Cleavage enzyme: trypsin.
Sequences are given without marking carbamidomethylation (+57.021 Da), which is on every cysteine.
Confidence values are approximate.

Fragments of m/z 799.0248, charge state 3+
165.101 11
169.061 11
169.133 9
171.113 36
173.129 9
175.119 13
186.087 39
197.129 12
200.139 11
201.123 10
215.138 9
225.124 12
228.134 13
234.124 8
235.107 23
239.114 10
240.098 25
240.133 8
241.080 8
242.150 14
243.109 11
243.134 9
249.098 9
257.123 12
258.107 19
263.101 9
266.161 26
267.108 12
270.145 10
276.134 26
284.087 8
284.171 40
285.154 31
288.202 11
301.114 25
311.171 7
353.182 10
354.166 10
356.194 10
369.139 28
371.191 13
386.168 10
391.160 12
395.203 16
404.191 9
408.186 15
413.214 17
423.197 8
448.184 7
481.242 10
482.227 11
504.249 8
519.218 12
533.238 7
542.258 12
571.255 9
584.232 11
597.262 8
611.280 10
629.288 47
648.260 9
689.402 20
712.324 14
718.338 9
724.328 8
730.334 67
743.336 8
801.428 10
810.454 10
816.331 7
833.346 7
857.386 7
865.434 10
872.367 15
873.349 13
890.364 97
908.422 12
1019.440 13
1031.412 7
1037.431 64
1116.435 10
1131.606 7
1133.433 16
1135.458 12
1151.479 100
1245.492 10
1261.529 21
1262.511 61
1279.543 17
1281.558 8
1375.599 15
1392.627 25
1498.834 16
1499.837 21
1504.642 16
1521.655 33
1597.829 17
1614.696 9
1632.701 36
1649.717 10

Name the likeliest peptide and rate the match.
GLNADFQQELQNFCTSEEHK
Confidence: 0.99
Also possible: none in contention

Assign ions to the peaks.
1151.48,y9
890.36,y7
730.33,y6
1037.43,y8
1262.51,y10-NH3
629.29,y5
284.17,y2
186.09,int(NA)
1632.70,y13-NH3
171.11,b2
1521.66,y12
285.15,b3
276.13,int(FQ)
266.16,y2-H2O
1392.63,y11
240.10,int(QE-H2O)
301.11,int(NAD)
235.11,int(DF-CO)
1261.53,y10-H2O
258.11,int(QE)
1279.54,y10
413.21,y3
1504.64,y12-NH3
395.20,y3-H2O
1375.60,y11-NH3
872.37,y7-H2O
712.32,y6-H2O
242.15,int(LQ)
873.35,y7-NH3
228.13,int(LN)
371.19,int(QEL)
267.11,int(EH)
391.16,int(DFQ)
542.26,y4
257.12,int(QQ)
225.12,int(EL-H2O)
519.22,y8++
200.14,int(LN-CO)
243.11,int(QN)
611.28,y5-H2O
353.18,int(QEL-H2O)
386.17,int(QQE)
1649.72,y13
356.19,b4
239.11,int(EH-CO)
249.10,int(EH-H2O)
215.14,int(EL-CO)
404.19,int(FQQ)
243.13,int(EL)
263.10,int(DF)
857.39,b8-NH3
448.18,int(NADF)
533.24,int(FQQE)

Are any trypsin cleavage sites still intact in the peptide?
It has none.

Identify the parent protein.
Complement component 1 Q subcomponent-binding protein, mitochondrial (A0A5K4FBN8), residues 205 to 224.

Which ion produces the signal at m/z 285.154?
The annotation at m/z 285.154 is b3, which stands for the first 3 residues (GLN), charge 1+.